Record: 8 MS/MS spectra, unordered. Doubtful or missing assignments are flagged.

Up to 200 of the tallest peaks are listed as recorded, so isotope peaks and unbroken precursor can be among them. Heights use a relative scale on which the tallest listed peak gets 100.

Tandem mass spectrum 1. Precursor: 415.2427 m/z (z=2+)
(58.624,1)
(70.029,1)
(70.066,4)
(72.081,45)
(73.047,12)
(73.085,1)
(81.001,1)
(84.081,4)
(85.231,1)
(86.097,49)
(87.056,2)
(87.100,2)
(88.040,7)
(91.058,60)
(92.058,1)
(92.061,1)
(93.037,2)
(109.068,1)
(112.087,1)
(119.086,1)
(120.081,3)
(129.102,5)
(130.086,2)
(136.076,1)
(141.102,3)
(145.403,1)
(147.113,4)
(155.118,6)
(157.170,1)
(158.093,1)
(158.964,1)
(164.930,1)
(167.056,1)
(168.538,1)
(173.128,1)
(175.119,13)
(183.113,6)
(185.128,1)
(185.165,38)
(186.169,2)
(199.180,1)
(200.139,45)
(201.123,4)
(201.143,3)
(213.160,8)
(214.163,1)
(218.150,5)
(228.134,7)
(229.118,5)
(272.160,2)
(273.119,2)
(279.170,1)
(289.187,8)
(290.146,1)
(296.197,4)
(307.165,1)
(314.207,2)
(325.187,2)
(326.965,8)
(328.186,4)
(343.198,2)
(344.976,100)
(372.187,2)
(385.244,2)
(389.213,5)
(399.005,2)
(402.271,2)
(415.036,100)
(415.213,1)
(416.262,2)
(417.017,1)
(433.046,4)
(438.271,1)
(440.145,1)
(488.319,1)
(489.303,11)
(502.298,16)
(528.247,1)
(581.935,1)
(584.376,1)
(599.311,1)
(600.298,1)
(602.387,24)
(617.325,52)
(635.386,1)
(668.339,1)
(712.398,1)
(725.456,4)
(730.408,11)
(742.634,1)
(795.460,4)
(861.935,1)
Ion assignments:
175.119,y1 +R
290.146,y2 +D
389.213,y3 +V
502.298,y4 +L
617.325,y5 +D
730.408,y6 +L
213.160,b2 +VL
328.186,b3 +D
158.093,y1-NH3
273.119,y2-NH3
372.187,y3-NH3
599.311,y5-H2O
600.298,y5-NH3
712.398,y6-H2O
185.165,a2
72.081,imm. V
86.097,imm. L/I
88.040,imm. D
112.087,imm. R-NH3
73.085,imm. V 13C
87.100,imm. L/I 13C
186.169,a2 13C
214.163,b2 13C
Proposed sequence: VLDLVDR, 0.99
Theoretical neutral mass: 828.4705 Da | Error: +0.4 ppm | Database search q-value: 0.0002 | Precursor neutral mass: 828.471 Da

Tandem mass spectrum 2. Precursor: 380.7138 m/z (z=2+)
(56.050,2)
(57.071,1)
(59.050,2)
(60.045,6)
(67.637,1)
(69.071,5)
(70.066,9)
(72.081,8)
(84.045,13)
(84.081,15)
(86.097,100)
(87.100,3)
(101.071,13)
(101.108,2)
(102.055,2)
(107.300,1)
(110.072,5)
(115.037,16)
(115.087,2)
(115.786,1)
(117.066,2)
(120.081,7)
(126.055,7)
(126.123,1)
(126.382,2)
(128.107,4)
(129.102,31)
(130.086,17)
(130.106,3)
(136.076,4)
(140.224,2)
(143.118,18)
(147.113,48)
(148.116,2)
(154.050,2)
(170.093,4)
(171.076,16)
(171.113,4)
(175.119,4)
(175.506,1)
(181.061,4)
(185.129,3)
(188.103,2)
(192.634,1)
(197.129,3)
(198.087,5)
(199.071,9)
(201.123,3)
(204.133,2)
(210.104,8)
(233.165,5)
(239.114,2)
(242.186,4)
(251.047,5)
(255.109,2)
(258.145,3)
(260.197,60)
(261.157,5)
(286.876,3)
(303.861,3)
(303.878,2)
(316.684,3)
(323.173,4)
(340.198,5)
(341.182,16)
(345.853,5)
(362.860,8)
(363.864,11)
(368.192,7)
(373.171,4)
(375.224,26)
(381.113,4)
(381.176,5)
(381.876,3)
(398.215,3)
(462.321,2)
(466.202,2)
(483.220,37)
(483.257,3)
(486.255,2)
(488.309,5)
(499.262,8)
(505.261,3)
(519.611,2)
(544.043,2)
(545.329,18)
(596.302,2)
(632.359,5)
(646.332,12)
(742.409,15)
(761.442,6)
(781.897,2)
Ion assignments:
147.113,y1 +K
260.197,y2 +I
375.224,y3 +D
488.309,y4 +I
545.329,y5 +G
632.359,y6 +S
316.684,y6^2+
129.102,y1-H2O
130.086,y1-NH3
242.186,y2-H2O
198.087,b2-H2O
199.071,b2-NH3
255.109,b3-H2O
368.192,b4-H2O
483.220,b5-H2O
596.302,b6-H2O
101.071,a1
188.103,a2
143.118,internal GI-CO
171.113,internal GI
258.145,internal SGI
373.171,internal SGID
60.045,imm. S
84.045,imm. Q-NH3
84.081,imm. K-NH3
86.097,imm. L/I
101.108,imm. K
87.100,imm. L/I 13C
130.106,y1-H2O 13C
148.116,y1 13C
Proposed sequence: QSGIDIK, 0.99
Theoretical neutral mass: 759.4127 Da | Error: +0.5 ppm | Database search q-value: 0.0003 | Precursor neutral mass: 759.413 Da

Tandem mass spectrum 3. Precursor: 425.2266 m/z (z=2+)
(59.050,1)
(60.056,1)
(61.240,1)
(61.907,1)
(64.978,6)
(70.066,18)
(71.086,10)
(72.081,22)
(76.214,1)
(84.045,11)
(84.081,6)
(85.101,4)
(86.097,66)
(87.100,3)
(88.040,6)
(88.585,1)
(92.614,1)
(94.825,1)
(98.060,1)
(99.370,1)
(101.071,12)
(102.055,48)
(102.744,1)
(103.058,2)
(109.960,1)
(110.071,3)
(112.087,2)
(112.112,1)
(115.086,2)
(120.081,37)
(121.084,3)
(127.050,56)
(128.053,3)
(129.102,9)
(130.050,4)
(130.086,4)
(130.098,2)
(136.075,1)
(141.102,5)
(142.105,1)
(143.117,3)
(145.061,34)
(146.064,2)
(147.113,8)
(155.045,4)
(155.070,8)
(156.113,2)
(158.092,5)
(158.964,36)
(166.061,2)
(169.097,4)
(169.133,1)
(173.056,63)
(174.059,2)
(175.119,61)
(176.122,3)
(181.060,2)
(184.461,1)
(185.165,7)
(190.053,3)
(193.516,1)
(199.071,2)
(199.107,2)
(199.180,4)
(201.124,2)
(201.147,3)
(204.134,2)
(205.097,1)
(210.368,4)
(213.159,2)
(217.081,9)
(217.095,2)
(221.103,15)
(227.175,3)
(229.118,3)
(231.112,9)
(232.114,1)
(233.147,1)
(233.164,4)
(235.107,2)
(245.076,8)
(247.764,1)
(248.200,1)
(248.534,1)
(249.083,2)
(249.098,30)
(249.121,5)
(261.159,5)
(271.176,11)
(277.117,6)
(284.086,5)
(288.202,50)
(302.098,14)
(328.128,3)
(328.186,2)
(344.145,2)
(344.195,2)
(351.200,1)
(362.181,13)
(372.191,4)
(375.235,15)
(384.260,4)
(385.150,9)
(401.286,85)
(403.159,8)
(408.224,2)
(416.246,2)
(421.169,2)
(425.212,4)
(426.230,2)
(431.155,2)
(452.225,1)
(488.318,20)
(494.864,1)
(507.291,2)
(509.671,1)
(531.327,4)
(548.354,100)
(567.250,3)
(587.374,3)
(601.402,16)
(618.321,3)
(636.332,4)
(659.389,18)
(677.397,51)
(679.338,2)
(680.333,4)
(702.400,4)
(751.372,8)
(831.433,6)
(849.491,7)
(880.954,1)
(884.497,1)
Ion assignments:
175.119,y1 +R
288.202,y2 +L
401.286,y3 +L
548.354,y4 +F
677.397,y5 +E
173.056,b2 +GD
302.098,b3 +E
158.092,y1-NH3
271.176,y2-NH3
384.260,y3-NH3
531.327,y4-NH3
659.389,y5-H2O
155.045,b2-H2O
284.086,b3-H2O
431.155,b4-H2O
145.061,a2
199.180,internal LL-CO
217.081,internal DE-CO
227.175,internal LL
233.164,internal FL-CO
245.076,internal DE
249.121,internal EF-CO
261.159,internal FL
277.117,internal EF
84.045,imm. E-H2O
86.097,imm. L/I
88.040,imm. D
102.055,imm. E
112.087,imm. R-NH3
120.081,imm. F
87.100,imm. L/I 13C
103.058,imm. E 13C
121.084,imm. F 13C
146.064,a2 13C
174.059,b2 13C
176.122,y1 13C
Proposed sequence: GDEFLLR, 0.99
Theoretical neutral mass: 848.4392 Da | Error: -0.7 ppm | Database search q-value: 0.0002 | Precursor neutral mass: 848.439 Da

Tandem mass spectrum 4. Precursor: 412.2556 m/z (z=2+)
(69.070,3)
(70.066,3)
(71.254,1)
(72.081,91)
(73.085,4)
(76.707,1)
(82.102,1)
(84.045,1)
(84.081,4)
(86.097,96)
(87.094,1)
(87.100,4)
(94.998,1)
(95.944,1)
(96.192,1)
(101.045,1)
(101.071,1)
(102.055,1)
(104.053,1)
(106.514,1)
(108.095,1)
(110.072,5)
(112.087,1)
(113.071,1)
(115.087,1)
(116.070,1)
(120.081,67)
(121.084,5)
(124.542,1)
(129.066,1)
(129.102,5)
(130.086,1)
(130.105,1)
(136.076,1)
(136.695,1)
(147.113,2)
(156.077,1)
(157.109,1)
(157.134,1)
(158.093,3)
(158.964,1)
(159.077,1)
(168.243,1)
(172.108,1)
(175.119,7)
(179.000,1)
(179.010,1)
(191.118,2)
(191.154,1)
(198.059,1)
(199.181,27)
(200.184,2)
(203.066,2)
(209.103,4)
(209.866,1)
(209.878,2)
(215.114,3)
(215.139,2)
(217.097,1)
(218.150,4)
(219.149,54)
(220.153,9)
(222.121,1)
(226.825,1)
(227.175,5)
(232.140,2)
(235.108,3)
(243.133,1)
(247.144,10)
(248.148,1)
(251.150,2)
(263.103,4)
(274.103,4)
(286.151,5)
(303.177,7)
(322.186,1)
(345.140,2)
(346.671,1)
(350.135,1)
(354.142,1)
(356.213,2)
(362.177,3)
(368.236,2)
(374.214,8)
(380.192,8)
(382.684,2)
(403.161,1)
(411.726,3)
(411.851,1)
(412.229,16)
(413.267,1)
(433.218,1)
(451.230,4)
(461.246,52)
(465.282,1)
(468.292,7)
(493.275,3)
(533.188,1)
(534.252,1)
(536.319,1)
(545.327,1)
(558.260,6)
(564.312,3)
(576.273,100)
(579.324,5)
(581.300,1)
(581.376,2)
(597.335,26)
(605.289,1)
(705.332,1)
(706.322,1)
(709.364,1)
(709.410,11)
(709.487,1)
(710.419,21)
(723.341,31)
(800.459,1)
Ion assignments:
147.113,y1 +K
218.150,y2 +A
468.292,y4 +IH
597.335,y5 +E
710.419,y6 +L
227.175,b2 +IL
356.213,b3 +E
129.102,y1-H2O
130.086,y1-NH3
579.324,y5-H2O
199.181,a2
322.186,internal IHA
380.192,internal EIH
451.230,internal EIHA
493.275,internal LEIH
84.045,imm. E-H2O
84.081,imm. K-NH3
86.097,imm. L/I
102.055,imm. E
110.072,imm. H
87.100,imm. L/I 13C
130.105,y1-H2O 13C
200.184,a2 13C
Proposed sequence: ILEIHAK, 0.95
Theoretical neutral mass: 822.4963 Da | Error: +0.4 ppm | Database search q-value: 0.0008 | Precursor neutral mass: 822.497 Da

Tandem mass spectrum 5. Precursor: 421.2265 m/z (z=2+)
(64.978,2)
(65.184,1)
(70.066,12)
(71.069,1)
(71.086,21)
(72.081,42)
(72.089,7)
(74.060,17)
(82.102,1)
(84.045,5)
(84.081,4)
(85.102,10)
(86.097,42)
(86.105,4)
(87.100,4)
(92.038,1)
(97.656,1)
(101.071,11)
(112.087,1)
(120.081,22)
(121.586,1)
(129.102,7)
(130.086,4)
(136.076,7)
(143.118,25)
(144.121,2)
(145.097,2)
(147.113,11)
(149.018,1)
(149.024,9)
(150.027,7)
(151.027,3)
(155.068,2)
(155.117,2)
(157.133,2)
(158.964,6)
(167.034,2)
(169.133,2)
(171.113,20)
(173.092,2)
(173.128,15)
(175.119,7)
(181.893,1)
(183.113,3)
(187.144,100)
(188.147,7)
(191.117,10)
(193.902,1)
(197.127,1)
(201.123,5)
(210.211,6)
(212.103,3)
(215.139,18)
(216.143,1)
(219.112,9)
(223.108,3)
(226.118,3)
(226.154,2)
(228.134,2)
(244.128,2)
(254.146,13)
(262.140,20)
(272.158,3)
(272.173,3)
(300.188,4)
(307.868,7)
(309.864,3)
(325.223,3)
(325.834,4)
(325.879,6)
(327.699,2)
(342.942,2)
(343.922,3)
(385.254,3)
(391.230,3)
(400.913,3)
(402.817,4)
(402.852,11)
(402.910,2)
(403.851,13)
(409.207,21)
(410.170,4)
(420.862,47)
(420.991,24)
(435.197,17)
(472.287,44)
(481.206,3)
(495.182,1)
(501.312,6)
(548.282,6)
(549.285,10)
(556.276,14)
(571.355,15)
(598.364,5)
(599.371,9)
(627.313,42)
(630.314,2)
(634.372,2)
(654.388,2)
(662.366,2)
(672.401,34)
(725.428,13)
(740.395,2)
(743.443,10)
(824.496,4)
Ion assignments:
147.113,y1 +K
262.140,y2 +D
409.207,y3 +F
556.276,y4 +F
627.313,y5 +A
740.395,y6 +L
215.139,b2 +TL
129.102,y1-H2O
130.086,y1-NH3
244.128,y2-H2O
197.127,b2-H2O
74.060,a1
187.144,a2
410.170,internal FFD
481.206,internal AFFD
84.081,imm. K-NH3
86.097,imm. L/I
120.081,imm. F
87.100,imm. L/I 13C
188.147,a2 13C
216.143,b2 13C
Proposed sequence: TLAFFDK, 0.99
Theoretical neutral mass: 840.4382 Da | Error: +0.3 ppm | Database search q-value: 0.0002 | Precursor neutral mass: 840.438 Da

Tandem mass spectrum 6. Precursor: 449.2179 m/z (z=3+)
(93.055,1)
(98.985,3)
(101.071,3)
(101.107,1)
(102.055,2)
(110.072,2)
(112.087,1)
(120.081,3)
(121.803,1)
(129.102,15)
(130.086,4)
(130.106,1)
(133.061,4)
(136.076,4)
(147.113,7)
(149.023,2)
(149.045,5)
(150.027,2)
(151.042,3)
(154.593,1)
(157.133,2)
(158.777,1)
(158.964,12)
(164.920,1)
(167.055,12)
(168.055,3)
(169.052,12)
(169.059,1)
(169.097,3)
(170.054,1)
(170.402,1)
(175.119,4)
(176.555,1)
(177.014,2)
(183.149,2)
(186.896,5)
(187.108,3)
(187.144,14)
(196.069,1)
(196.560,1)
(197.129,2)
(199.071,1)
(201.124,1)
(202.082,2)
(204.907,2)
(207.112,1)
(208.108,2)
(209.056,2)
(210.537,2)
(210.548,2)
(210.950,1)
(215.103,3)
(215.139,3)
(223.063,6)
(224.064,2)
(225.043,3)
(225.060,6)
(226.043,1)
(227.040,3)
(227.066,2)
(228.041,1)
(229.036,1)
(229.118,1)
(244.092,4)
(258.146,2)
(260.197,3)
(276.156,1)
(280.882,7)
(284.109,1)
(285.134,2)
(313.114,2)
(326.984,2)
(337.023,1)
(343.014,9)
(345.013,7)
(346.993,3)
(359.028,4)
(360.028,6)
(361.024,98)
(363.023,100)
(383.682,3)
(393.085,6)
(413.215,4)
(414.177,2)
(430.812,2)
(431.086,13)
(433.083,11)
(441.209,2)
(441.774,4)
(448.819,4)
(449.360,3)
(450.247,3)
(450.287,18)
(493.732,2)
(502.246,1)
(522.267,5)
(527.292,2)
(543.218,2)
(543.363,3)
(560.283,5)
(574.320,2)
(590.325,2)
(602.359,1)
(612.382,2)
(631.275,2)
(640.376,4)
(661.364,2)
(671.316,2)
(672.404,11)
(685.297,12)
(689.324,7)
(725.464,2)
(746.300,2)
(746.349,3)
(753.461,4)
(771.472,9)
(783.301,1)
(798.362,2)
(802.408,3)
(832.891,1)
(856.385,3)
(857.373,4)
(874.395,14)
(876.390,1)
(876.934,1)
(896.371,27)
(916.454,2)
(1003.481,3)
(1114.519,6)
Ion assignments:
147.113,y1 +K
276.156,y2 +E
413.215,y3 +H
207.112,y3^2+
560.283,y4 +F
689.324,y5 +E
802.408,y6 +L
916.454,y7 +N
1003.481,y8 +S
502.246,y8^2+
215.103,b2 +VD
129.102,y1-H2O
130.086,y1-NH3
258.146,y2-H2O
671.316,y5-H2O
493.732,y8-NH3^2+
1114.519,y9-NH3
187.108,a2
101.071,imm. Q
101.107,imm. K
102.055,imm. E
110.072,imm. H
120.081,imm. F
130.106,y1-H2O 13C
Proposed sequence: VDQSNLEFHEK, 0.90
Theoretical neutral mass: 1344.6310 Da | Error: +0.7 ppm | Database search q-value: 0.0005 | Precursor neutral mass: 1344.632 Da

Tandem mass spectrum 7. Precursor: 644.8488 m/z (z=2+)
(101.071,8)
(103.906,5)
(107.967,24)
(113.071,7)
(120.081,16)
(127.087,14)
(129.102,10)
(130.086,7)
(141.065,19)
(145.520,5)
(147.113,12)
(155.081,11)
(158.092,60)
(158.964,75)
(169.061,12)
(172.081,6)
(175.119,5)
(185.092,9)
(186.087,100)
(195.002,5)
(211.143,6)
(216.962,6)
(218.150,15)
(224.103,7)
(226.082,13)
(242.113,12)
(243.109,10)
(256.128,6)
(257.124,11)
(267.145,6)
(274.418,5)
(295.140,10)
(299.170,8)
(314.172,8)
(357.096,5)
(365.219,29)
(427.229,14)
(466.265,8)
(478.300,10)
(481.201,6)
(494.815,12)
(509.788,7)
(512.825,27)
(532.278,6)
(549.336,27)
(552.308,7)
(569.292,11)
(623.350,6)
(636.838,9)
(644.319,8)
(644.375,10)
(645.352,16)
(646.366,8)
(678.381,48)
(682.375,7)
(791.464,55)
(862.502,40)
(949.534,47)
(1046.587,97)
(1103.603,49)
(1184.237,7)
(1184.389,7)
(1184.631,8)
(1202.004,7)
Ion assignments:
175.119,y1 +R
1103.603,y8
552.308,y8^2+
186.087,b2 +NA
314.172,y5-NH3^2+
169.061,b2-NH3
158.092,a2
Proposed sequence: NAM[+15.9949]RRLLENR, 0.60
Precursor neutral mass: 1287.683 Da

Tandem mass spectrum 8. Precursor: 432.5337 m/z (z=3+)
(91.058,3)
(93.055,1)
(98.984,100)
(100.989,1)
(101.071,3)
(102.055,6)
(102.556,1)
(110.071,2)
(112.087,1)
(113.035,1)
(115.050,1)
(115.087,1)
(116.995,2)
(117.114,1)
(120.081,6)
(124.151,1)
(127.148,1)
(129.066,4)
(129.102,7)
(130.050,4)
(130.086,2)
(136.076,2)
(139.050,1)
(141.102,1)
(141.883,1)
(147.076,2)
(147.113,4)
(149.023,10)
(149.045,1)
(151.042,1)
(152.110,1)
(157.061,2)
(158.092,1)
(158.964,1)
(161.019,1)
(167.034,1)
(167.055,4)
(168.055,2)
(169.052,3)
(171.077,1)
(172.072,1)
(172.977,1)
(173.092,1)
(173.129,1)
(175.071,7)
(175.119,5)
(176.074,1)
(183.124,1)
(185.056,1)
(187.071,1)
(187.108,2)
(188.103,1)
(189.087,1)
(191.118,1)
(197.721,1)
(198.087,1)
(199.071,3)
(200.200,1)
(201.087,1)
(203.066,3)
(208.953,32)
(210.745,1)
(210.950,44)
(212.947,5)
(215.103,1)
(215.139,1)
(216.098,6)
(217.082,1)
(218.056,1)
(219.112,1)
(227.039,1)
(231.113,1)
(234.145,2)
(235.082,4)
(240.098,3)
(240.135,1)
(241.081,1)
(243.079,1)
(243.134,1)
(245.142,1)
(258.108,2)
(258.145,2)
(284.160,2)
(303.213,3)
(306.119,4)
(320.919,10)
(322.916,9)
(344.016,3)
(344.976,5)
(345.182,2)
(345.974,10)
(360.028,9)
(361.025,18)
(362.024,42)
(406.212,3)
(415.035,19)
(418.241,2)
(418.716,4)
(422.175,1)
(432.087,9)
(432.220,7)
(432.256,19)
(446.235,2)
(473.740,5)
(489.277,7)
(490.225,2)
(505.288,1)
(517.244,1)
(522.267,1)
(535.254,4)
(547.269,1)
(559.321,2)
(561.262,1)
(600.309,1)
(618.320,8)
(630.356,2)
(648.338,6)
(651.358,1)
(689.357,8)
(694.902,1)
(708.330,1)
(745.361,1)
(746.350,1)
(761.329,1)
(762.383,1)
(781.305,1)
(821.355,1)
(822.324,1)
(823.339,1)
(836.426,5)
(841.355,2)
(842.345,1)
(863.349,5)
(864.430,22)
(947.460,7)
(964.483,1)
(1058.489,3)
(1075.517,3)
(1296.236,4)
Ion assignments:
147.113,y1 +K
303.213,y2 +R
152.110,y2^2+
418.241,y3 +D
489.277,y4 +A
245.142,y4^2+
618.320,y5 +E
689.357,y6 +A
345.182,y6^2+
836.426,y7 +F
418.716,y7^2+
964.483,y8 +Q
547.269,y9^2+ +E
203.066,b2 +DS
129.102,y1-H2O
130.086,y1-NH3
600.309,y5-H2O
947.460,y8-NH3
473.740,y8-H2O^2+
1075.517,y9-H2O
185.056,b2-H2O
175.071,a2
101.071,imm. Q
102.055,imm. E
112.087,imm. R-NH3
120.081,imm. F
176.074,a2 13C
Proposed sequence: DSEQFAEADRK, 0.90
Theoretical neutral mass: 1294.5790 Da | Error: +0.2 ppm | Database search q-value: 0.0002 | Precursor neutral mass: 1294.579 Da

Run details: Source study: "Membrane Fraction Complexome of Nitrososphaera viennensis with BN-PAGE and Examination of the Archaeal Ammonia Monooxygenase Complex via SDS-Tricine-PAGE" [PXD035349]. Sample species: Nitrososphaera viennensis EN76. Proteolysis: trypsin. Spectra were acquired on Q Exactive HF. Processing: isotope clusters collapsed and converted to charge 1; other peaks left as measured.